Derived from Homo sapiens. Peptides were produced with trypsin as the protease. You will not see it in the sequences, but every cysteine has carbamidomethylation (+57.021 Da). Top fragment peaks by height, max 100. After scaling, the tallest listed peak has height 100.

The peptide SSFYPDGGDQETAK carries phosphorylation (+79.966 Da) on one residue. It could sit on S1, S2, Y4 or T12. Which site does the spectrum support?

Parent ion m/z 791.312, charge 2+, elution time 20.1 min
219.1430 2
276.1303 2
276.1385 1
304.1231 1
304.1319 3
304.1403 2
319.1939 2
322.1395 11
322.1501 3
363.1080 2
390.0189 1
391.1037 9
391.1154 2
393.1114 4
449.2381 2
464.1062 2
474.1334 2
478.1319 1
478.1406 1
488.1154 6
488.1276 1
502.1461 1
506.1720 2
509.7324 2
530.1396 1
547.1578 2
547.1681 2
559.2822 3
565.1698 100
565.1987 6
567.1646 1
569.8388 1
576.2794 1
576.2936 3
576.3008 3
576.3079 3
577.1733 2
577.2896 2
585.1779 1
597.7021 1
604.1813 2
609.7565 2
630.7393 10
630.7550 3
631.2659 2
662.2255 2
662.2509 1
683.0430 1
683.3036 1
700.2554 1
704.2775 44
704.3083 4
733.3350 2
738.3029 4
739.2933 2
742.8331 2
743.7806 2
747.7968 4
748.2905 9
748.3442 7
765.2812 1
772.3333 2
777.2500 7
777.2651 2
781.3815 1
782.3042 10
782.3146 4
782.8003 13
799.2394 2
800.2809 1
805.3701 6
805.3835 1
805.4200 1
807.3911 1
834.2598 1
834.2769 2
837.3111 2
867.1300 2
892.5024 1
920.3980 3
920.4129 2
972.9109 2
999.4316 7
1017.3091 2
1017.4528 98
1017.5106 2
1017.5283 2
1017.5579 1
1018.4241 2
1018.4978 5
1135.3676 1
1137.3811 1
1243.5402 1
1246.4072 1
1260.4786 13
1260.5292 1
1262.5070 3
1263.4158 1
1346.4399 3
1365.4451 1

b3 at 322.1395, y12(2+) at 704.2775 and y11 at 1260.4786 can be matched with the modification on Y4, but not with it on S2. A fit to b3 at 322.1395, y12(2+) at 704.2775 and y11 at 1260.4786 is obtained with Y4 and not with S1. For b4 at 565.1698, b6 at 777.2500 and y10 at 1017.4528, Y4 gives a match and placement on T12 gives none. The modification is located at Y4, i.e. SSFY[Phospho]PDGGDQETAK.

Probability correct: 99%
Identified fragments: {"565.1698": "b4", "1017.4528": "y10", "704.2775": "y12(2+)", "782.8003": "precursor-NH3(2+)", "1260.4786": "y11", "322.1395": "b3", "782.3042": "precursor-H2O(2+)", "630.7393": "y11(2+)", "391.1037": "int. FY[Phospho]", "777.2500": "b6", "748.3442": "y7", "999.4316": "y10-H2O", "805.3701": "y8", "747.7968": "y13(2+)", "576.3008": "y5", "304.1319": "b3-H2O", "559.2822": "y5-NH3", "920.3980": "y9", "1346.4399": "b12-H2O", "547.1578": "b4-H2O", "739.2933": "y13-NH3(2+)", "834.2769": "b7", "662.2255": "b5", "319.1939": "y3", "363.1080": "int. FY[Phospho]-CO", "478.1406": "int. SFY[Phospho]", "1246.4072": "b11-NH3", "1263.4158": "b11"}